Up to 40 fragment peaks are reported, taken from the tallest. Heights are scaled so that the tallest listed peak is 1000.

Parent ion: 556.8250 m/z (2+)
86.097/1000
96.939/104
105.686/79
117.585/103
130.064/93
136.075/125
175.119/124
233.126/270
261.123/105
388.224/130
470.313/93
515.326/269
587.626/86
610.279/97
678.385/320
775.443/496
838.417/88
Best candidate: [Gln->pyro-Glu]-QIIPYQIVR (0.99)
PTMs: cyclisation to pyroglutamate on the N-terminus | Calculated monoisotopic mass: 1111.6390 Da | Mass error: -3.2 ppm | Bond coverage: 4 of 8 | Protein: Uncharacterized protein (NITMOv2_2068, A0A0K2GC11) | Location: 126-134 | Protein's organism: Nitrospira moscoviensis
Peak labels:
m/z 86.097: Imm-L/I
m/z 775.443: y6+
m/z 678.385: y5+
m/z 233.126: internal PY-CO
m/z 515.326: y4+
m/z 388.224: y6++
m/z 136.075: Imm-Y
m/z 175.119: y1+
m/z 261.123: internal PY

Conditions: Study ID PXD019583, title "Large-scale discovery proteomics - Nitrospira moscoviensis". Derived from Nitrospira moscoviensis. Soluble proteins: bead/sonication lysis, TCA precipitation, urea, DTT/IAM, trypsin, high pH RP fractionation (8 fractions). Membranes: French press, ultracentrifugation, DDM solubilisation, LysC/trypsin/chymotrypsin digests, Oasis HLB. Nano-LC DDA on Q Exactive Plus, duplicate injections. Sample conditions: run type: fraction series; strain: M-1; genome: NZ_CP011801.1; material: cells; medium: NOB mineral salts medium with nitrite; setting: membrane bioreactor, steady state; extract: soluble protein fraction, high pH reversed-phase fractionated; fraction: high pH fraction 5. Cleavage enzyme: trypsin.